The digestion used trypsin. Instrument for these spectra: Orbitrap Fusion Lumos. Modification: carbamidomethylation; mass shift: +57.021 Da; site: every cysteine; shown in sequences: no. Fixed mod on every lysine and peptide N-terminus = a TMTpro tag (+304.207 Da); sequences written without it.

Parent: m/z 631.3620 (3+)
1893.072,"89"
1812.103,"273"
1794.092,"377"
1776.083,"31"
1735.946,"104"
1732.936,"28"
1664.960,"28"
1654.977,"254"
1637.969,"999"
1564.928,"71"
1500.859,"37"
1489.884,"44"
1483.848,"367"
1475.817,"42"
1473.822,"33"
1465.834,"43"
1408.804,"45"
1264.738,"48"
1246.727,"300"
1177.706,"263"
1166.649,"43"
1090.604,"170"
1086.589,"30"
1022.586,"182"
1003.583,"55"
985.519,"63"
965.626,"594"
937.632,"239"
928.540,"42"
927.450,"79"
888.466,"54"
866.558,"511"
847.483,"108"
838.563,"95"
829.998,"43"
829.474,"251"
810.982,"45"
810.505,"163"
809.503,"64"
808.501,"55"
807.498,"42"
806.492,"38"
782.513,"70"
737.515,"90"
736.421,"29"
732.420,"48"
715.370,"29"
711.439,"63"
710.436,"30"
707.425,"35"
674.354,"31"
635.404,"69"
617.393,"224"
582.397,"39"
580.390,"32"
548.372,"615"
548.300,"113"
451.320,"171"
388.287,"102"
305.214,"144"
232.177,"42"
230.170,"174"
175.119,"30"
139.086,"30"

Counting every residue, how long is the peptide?
8 residues long.

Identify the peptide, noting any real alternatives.
KEVPDS[+79.9663]PK, confident, 99%

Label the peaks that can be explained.
305.214 = whole tag; 451.320 = y_1; 548.372 = y_2; 617.393 = y_3-98; 715.370 = y_3; 732.420 = y_4-98; 737.515 = b_1; 829.474 = y_5-98; 838.563 = a_2; 866.558 = b_2; 927.450 = y_5; 928.540 = y_6-98; 937.632 = a_3; 965.626 = b_3; 1177.706 = b_5; 1246.727 = b_6-98

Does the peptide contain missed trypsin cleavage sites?
Yes; the enzyme missed 1, after K1.

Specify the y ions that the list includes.
y1, y2, y3 and y5.